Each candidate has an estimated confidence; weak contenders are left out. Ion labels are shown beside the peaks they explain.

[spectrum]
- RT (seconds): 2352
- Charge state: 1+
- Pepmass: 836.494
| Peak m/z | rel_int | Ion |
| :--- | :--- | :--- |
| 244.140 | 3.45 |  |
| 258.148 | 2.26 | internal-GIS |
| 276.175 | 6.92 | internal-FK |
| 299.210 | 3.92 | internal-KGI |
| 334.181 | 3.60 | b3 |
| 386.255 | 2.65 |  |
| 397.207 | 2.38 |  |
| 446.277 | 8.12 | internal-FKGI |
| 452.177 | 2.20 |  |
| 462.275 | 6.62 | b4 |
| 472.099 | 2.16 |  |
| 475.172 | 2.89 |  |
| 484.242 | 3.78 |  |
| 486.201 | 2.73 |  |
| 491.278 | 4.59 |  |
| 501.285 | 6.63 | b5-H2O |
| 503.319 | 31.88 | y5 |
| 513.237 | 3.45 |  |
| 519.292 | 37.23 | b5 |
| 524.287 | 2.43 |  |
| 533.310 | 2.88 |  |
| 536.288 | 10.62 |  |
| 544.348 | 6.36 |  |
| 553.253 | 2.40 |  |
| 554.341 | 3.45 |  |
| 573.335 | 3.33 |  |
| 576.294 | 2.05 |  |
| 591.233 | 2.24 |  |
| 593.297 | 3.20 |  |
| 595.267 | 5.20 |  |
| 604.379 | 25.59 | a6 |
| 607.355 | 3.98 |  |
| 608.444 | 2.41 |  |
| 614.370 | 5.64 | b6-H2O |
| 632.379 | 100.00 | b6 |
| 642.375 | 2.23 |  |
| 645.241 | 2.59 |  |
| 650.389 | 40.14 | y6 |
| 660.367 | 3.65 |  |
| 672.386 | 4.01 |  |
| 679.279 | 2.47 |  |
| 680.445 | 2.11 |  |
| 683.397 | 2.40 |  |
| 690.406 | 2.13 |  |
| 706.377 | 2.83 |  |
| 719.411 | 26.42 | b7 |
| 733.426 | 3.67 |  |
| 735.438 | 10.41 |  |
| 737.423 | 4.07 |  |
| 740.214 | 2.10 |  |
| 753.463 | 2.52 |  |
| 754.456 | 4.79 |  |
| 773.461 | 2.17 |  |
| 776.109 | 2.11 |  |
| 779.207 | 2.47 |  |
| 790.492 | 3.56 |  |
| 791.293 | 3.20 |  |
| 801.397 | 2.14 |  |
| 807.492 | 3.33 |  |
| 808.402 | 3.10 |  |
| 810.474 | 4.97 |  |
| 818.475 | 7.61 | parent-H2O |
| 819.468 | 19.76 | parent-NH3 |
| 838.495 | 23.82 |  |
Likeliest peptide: SVFKGISV (prob. 0.99)
Elemental formula: C39H65N9O11
Backbone bonds with an ion: 6 of 7
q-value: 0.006
Protein: HEAT repeat-containing protein 1 (HEATR1, Q9H583)
Position in protein: 1149-1156
Protein's organism: Homo sapiens
Neutral mass: 835.487 Da
Residues the ladder does not order: S1-V2

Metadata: Sample organism: Homo sapiens. Islets lysed by bead beating in IGEPAL buffer; HLA-I complexes immunoprecipitated with W6/32 beads, peptides acid-eluted, 5 kDa filtered, C18 cleaned; nanoElute Aurora C18 60 min gradient on timsTOF SCP, DDA-PASEF. Experimental condition: material: pancreatic islets; clinical group: non-diabetic donor; treatment: none (untreated); extract: HLA class I-bound peptides (W6/32 immunoprecipitation). Measurement was carried out with no protease digestion. Instrument | timsTOF SCP.